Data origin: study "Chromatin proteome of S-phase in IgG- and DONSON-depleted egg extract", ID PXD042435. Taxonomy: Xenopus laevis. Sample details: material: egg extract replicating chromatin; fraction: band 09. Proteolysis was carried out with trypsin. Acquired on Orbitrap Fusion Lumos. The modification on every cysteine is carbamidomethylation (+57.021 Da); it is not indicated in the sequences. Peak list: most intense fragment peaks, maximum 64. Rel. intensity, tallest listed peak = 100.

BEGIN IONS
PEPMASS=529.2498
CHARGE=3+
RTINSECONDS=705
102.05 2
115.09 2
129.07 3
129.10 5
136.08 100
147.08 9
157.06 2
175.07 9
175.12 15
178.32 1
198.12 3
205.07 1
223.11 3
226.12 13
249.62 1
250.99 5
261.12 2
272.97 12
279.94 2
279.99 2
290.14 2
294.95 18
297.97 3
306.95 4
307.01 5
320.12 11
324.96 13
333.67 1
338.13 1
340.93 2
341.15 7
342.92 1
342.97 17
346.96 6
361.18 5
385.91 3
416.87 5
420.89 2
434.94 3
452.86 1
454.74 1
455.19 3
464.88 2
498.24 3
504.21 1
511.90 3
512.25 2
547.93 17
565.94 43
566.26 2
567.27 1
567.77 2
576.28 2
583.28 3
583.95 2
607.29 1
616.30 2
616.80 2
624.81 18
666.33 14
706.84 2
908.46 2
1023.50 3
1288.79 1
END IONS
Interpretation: SSYPQDNKPAHADR, probability 0.99
Molecular formula: C66H100N22O24
Monoisotopic mass: 1584.7281 Da
Intensity explained: 56%
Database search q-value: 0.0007
Taxon: Xenopus laevis
Ion assignments: 136.08 = immonium Y | 147.08 = a2 | 157.06 = b2-H2O | 175.07 = b2 | 175.12 = y1 | 198.12 = internal-PQ-CO | 226.12 = internal-PQ | 249.62 = y4++ | 261.12 = internal-YP | 290.14 = y2 | 320.12 = b3-H2O | 333.67 = y6++ | 338.13 = b3 | 341.15 = internal-PQD | 361.18 = y3 | 416.87 = y11+++ | 454.74 = y8++ | 455.19 = internal-PQDN | 498.24 = y4 | 512.25 = y9++ | 567.27 = y10-H2O++ | 567.77 = y10-NH3++ | 576.28 = y10++ | 583.28 = internal-PQDNK | 616.30 = y11-NH3++ | 616.80 = y11-NH3++ iso1 | 624.81 = y11++ | 666.33 = y6 | 908.46 = y8 | 1023.50 = y9